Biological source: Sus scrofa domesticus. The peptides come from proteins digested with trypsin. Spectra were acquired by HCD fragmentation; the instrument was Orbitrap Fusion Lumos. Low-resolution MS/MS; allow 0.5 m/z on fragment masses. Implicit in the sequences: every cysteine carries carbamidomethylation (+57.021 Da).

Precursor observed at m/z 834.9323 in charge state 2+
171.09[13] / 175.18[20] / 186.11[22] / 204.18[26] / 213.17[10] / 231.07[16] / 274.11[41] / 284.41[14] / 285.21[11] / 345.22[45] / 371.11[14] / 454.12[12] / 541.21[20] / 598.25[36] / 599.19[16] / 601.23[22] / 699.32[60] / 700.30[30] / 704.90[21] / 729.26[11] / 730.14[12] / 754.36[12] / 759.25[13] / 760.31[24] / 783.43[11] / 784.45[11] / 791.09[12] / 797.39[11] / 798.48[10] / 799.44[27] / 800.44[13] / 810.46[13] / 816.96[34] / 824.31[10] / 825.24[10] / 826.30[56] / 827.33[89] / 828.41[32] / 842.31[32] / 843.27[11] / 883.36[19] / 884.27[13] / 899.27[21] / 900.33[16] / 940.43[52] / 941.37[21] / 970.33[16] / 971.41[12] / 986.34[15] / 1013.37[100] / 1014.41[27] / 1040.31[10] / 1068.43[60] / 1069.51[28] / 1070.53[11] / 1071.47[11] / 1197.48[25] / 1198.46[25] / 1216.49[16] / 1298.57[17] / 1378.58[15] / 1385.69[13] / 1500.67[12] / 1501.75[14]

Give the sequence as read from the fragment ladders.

Precursor m/z 834.9323 at 2+ works out to 1667.850 Da neutral mass.

Start at 19.018 (water plus a proton) and follow the y series from the C-terminus:
y2 274.11: +255.09 = a gap that fits R + V (order open)
y3 345.22: +71.11 = A
y5 541.21: +195.99 = a gap that fits P + V (order open)
y6 598.25: +57.04 = G
y7 699.32: +101.07 = T
y8 827.33: +128.01 = K/Q
y9 940.43: +113.10 = L/I
y10 1068.43: +128.00 = K/Q
y11 1197.48: +129.05 = E
y12 1298.57: +101.09 = T
y13 1385.69: +87.12 = S
y14 1500.67: +114.98 = D
The last y ion falls 168.19 short of MH+, which corresponds to a gap that fits A + P (order open)

b ladder, starting at 1.007 for a proton, read from the N-terminus:
b? 371.11: +370.10 = unidentified residues
b? 601.23: +230.12 = a gap that fits D + D, or E + T, or M + V (order open)
b? 729.26: +128.03 = K/Q
b? 842.31: +113.05 = L/I
b? 970.33: +128.02 = K/Q
b? 1071.47: +101.14 = T

Sequence with mass gaps: [gap 168.19]DSTE(K/Q)L(K/Q)TG[gap 195.99]A[gap 255.09]. L = Leu or Ile.

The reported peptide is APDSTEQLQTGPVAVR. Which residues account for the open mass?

168.19: AP, 168.090 by calculation
195.99: PV, 196.121 by calculation
255.09: VR, 255.170 by calculation
Its calculated mass is 1667.848 Da, and the precursor gives 1667.850.

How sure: 99%
Peak annotations: y2 274.11; y3 345.22; b4 371.11; b5-H2O 454.12; y5 541.21; y6 598.25; y6 iso1 599.19; b6 601.23; y7 699.32; y7 iso1 700.30; b7 729.26; y15++ 799.44; b8-H2O 824.31; b8-NH3 825.24; precursor-H2O++ 826.30; y8 827.33; y8 iso1 828.41; b8 842.31; b8 iso1 843.27; y9 940.43; y9 iso1 941.37; b9 970.33; b9 iso1 971.41; y10 1068.43; y10 iso1 1069.51; b10 1071.47; y11 1197.48; y12 1298.57; b14-NH3 1378.58; y13 1385.69; y14 1500.67